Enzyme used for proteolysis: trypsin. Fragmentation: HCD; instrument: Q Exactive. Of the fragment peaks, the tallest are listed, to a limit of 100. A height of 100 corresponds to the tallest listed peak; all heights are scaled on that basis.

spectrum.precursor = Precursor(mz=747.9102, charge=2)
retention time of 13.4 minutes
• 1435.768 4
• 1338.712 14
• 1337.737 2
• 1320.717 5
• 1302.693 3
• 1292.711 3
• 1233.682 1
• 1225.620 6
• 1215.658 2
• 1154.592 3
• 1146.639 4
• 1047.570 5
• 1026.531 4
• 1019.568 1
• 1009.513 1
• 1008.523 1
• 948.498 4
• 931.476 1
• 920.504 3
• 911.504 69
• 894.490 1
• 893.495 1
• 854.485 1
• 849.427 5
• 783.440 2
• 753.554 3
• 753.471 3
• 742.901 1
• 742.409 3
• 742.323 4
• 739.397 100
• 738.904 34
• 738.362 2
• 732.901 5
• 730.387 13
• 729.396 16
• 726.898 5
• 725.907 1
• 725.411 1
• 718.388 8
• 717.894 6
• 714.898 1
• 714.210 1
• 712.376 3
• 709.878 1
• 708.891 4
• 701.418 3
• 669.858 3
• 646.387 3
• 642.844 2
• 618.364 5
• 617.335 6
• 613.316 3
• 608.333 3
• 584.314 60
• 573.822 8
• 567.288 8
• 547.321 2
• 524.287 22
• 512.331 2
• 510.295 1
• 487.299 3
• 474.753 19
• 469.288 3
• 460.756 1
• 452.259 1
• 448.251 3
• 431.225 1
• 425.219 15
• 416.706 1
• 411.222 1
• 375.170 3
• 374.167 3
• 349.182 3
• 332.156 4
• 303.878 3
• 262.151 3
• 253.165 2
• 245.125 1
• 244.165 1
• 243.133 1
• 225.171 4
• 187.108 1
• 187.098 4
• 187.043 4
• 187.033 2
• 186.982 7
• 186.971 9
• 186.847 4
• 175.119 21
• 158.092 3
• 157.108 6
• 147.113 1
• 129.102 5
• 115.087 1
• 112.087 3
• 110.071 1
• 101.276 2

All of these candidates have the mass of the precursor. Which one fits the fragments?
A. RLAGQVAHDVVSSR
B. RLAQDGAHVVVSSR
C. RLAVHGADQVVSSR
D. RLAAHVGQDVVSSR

The answer is B. Count the b and y ions that match: 19 for A, 27 for B, 20 for C and 19 for D.

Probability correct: 0.99
Fragment ions: [(175.119, "y1+"), (262.151, "y2+"), (349.182, "y3+"), (448.251, "y4+"), (547.321, "y5+"), (646.387, "y6+"), (783.440, "y7+"), (854.485, "y8+"), (911.504, "y9+"), (1026.531, "y10+"), (1154.592, "y11+"), (1225.620, "y12+"), (613.316, "y12++"), (1338.712, "y13+"), (669.858, "y13++"), (469.288, "b4+"), (584.314, "b5+"), (712.376, "b7+"), (849.427, "b8+"), (425.219, "b8++"), (948.498, "b9+"), (474.753, "b9++"), (1047.570, "b10+"), (524.287, "b10++"), (1146.639, "b11+"), (573.822, "b11++"), (617.335, "b12++"), (157.108, "y1-H2O+"), (158.092, "y1-NH3+"), (245.125, "y2-NH3+"), (332.156, "y3-NH3+"), (431.225, "y4-NH3+"), (893.495, "y9-H2O+"), (1008.523, "y10-H2O+"), (1009.513, "y10-NH3+"), (253.165, "b2-NH3+"), (452.259, "b4-NH3+"), (567.288, "b5-NH3+"), (416.706, "b8-NH3++"), (931.476, "b9-NH3+"), (1215.658, "b12-H2O+"), (608.333, "b12-H2O++"), (1302.693, "b13-H2O+"), (920.504, "a9+"), (1019.568, "a10+"), (738.904, "p-H2O++"), (739.397, "p-NH3++"), (187.108, "VS internal"), (110.071, "imm. H"), (112.087, "imm. R-NH3")]